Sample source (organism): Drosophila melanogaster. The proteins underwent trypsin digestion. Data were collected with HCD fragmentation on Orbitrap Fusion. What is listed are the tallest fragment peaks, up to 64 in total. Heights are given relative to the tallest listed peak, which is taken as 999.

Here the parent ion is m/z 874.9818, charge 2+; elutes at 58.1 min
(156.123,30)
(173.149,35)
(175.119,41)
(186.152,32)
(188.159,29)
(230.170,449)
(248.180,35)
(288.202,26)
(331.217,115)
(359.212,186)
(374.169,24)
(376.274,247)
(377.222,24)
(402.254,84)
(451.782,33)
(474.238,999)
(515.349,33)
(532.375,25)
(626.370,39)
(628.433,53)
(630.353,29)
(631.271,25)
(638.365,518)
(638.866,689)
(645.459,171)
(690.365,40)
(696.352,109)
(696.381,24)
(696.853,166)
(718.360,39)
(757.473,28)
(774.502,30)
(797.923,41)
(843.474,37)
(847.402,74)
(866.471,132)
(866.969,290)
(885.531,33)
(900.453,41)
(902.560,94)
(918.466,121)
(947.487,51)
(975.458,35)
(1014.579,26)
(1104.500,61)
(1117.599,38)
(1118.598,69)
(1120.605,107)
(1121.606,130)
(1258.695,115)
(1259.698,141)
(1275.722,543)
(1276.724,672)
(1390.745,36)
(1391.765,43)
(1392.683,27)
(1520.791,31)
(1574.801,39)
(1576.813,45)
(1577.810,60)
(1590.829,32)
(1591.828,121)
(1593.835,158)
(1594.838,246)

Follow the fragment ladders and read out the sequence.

For the precursor at m/z 874.9818 in charge state 2+, the neutral mass is 1747.949 Da.

With water plus a proton (19.018) as the starting point, the y ladder from the C-terminus reads:
y1 376.274: +357.256 = K(+229.16)
y2 532.375: +156.101 = R
y3 645.459: +113.084 = L/I
y4 774.502: +129.043 = E
y5 902.560: +128.058 = Q
y? 1275.722: +373.162 = an unread stretch
y? 1390.745: +115.023 = D
Subtract the last y ion from the whole peptide (MH+): 358.21 = E with the terminal +229.16

b ions, from the N-terminus, starting at a proton (1.007):
b1 359.212: +358.205 = E with the terminal +229.16
b2 474.238: +115.026 = D
b4 718.360: +244.122 = a gap, perhaps F + P, or L/I + M
b5 847.402: +129.042 = E
b6 975.458: +128.056 = Q
b7 1104.500: +129.042 = E
Going from the last b ion to the whole peptide (MH+ minus water): 626.45 = an unread stretch

Sequence with mass gaps: (tmt)-ED[244.122 Da]EQELRK(tmt). Any L could be I.

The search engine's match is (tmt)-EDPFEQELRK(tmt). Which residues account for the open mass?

244.122 Da is PF, whose residues add up to 244.121.
Its calculated mass is 1747.951 Da, and the precursor gives 1747.949.

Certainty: almost certain, 99%
Fragment assignments:
ion	m/z
whole tag	230.170
a1	331.217
b1	359.212
internal-PFE	374.169
y1	376.274
y5(2+)	451.782
b2	474.238
y2-NH3	515.349
y2	532.375
y3-NH3	628.433
internal-PFEQE	631.271
y8(2+)	638.365
y8(2+) 13C	638.866
y3	645.459
a4	690.365
b4	718.360
y4-NH3	757.473
y4	774.502
b5	847.402
precursor-NH3(2+)	866.471
y5-NH3	885.531
y5	902.560
b6	975.458
y6-NH3	1014.579
b7	1104.500
y8-NH3	1258.695
y8-NH3 13C	1259.698
y8	1275.722
y8 13C	1276.724
y9	1390.745